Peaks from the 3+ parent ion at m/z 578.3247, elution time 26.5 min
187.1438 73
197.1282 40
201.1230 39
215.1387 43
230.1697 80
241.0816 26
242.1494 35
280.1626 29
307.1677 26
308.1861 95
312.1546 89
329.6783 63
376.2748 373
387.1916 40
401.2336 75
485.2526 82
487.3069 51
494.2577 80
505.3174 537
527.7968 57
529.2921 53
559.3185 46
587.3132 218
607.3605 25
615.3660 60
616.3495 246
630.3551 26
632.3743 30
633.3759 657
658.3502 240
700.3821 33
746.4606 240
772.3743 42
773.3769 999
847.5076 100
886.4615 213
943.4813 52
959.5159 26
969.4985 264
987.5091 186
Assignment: (+229.16)-GNWADLTLQEK(+229.16), high
Modifications: a TMT 6/10/11-plex tag on the N-terminus and a TMT 6/10/11-plex tag on K11; Chemical formula: C72[13C]8H127N17[15N]2O23; Error: -2.2 ppm; Bond coverage: 9 of 10; Source protein: Cytochrome c oxidase polypeptide V (CTHT_0001220, G0RZ05); Residues: 61-71; Observed mass: 1731.952 Da
Annotated peaks: 376.27 y1 | 505.32 y2 | 633.38 y3 | 746.46 y4 | 847.51 y5 | 401.23 b2 | 587.31 b3 | 658.35 b4 | 773.38 b5 | 886.46 b6 | 987.51 b7 | 487.31 y2-H2O | 615.37 y3-H2O | 616.35 y3-NH3 | 308.19 y3-H2O²⁺ | 969.50 b7-H2O | 559.32 a3 | 630.36 a4 | 959.52 a7 | 187.14 internal LT-CO | 197.13 internal LT-H2O | 215.14 internal LT | 242.15 internal LQ | 230.17 intact tag

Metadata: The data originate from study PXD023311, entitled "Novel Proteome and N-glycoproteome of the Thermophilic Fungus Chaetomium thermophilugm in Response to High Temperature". Source organism: Thermochaetoides thermophila. The sample: strain: CGMCC 3.17990; material: mycelium; medium: CCM medium; time: 3 days growth; temperature: 30, 50 and 55 °C mixed in one TMT set; fraction: 3. Peptides were generated by digestion with trypsin. MS/MS on Q Exactive Plus, fragmentation by HCD.